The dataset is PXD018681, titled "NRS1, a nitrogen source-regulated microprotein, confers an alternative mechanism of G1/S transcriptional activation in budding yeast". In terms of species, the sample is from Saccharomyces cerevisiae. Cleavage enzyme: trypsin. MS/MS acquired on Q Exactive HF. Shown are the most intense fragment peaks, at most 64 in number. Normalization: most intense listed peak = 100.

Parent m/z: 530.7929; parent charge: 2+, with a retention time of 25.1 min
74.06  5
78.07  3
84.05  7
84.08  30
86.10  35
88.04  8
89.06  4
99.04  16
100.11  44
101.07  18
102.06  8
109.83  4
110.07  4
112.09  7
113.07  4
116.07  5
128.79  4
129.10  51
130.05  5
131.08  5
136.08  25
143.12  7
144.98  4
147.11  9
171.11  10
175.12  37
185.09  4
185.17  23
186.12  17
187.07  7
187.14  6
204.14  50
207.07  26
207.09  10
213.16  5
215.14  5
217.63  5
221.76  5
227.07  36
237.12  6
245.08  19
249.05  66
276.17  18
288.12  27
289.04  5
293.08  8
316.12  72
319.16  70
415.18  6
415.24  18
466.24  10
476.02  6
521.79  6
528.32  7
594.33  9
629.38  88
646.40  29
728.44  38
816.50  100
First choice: [Acetyl]-SDAVTIRTR (99%)
Molecular formula: C43H77N15O16
Calculated mass: 1059.5673 Da
Matched intensity: 52%
Protein: Small ribosomal subunit protein eS24A (RPS24A, P0CX31)
Location: 2-10
Organism: Saccharomyces cerevisiae
Stretches of unproven order: T5-R7
Fragment matches:
175.12	y1
276.17	y2
646.40	y5
816.50	y7
130.05	b1
245.08	b2
316.12	b3
415.18	b4
415.24	y3-NH3
528.32	y4-NH3
629.38	y5-NH3
728.44	y6-NH3
227.07	b2-H2O
102.06	a1
288.12	a3
521.79	p-H2O^2+
143.12	int AV-CO
171.11	int AV
187.07	int DA
187.14	int TI-CO
215.14	int TI
74.06	T immonium
86.10	L/I immonium
88.04	D immonium
112.09	R-NH3 immonium